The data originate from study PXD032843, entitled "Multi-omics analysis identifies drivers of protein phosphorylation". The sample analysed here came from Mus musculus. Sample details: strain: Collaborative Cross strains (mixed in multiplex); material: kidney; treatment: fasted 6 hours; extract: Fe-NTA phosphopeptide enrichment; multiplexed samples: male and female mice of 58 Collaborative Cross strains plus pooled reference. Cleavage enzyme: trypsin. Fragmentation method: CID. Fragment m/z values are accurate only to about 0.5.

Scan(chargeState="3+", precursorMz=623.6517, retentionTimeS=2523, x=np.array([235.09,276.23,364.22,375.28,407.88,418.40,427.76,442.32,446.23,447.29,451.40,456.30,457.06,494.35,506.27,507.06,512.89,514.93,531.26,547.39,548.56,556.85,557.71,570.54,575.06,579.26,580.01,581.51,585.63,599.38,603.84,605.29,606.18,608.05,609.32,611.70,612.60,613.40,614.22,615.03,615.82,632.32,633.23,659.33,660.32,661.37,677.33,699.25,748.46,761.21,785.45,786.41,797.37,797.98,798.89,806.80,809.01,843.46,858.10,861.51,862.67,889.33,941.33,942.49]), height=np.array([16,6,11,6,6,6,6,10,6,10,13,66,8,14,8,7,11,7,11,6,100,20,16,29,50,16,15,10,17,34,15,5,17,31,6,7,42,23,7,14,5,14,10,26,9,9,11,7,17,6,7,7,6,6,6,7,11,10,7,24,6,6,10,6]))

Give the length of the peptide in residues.
It has 14 residues.

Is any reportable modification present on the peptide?
Yes, the peptide is modified: a TMTpro tag on the N-terminus and phosphorylation on S5.

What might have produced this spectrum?
(tmtpro)-LLQGS(ph)PEQGEAVTR
Assignment confidence: 99%

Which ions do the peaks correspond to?
y2 276.23
y3 375.28
y4 446.23
y5 575.06
y6 632.32
y8 889.33
y11++ 606.18
b1 418.40
b2 531.26
b3 659.33
b12++ 797.37
y11-H3PO4++ 556.85
y13-H3PO4++ 677.33
b5-H3PO4 785.45
b7-H3PO4++ 506.27
b8-H3PO4++ 570.54
b13-H3PO4++ 798.89
b3 isotope 660.32

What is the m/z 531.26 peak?
mz=531.26; ion=b2; description=the first 2 residues (LL), charge 1+

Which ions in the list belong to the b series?
b1, b2, b3 and b12.